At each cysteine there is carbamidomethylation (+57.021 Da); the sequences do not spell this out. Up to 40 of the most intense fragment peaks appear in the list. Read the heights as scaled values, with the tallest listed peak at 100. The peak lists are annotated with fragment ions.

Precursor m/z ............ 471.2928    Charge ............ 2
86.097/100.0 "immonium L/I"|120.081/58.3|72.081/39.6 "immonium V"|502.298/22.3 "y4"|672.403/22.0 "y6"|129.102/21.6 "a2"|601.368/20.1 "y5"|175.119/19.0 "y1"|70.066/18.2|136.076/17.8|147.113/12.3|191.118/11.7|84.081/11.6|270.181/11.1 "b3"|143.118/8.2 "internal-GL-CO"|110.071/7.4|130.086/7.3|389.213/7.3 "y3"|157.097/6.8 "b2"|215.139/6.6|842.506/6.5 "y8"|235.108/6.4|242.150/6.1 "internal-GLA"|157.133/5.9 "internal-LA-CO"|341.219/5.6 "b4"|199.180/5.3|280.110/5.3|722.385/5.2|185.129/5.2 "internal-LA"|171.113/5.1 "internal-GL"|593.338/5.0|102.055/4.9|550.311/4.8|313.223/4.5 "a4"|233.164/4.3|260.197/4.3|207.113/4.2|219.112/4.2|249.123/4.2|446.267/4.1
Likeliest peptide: VGLAVLVDR
Confidence in the match: very high, 99%
Modifications: none | Mass error: +0.5 ppm | Bond coverage: 7 of 8 | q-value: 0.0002 | Order not shown by the fragments: V7-D8

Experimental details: Proteins were subjected to digestion with trypsin.